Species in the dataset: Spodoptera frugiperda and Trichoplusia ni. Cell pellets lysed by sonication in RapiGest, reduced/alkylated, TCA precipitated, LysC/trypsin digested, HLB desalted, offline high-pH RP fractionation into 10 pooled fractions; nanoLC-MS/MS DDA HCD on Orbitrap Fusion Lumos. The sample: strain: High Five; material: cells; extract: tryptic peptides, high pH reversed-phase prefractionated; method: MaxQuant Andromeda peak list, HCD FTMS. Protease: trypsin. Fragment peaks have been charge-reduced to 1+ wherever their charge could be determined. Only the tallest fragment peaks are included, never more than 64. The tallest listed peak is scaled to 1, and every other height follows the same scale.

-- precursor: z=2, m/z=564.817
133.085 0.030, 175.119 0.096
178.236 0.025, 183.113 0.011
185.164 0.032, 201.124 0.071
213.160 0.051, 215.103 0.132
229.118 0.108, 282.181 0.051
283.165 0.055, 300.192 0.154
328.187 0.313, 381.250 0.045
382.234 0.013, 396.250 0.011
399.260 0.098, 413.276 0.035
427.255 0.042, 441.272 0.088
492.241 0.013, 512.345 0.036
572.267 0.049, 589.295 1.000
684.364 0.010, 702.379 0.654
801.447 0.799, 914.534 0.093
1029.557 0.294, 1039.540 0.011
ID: VN(+0.98)LVLPTTDR - 99%
PTMs: deamidation on N2
Calculated monoisotopic mass: 1127.6186 Da
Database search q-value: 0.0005
Source protein: Phosphoserine aminotransferase (LOC113500574, A0A7E5W997)
Residues whose order the peaks leave open: T7-D9
Explained peaks: 589.295 -> y5; 801.447 -> y7; 702.379 -> y6; 328.187 -> b3; 1029.557 -> y9; 300.192 -> a3; 215.103 -> b2; 229.118 -> N(+0.98)L internal; 399.260 -> a4; 175.119 -> y1; 914.534 -> y8; 441.272 -> N(+0.98)LVL internal; 201.124 -> N(+0.98)L-CO internal; 213.160 -> LV internal; 572.267 -> y5-NH3; 427.255 -> b4; 185.164 -> LV-CO internal; 492.241 -> y4; 684.364 -> y6-H2O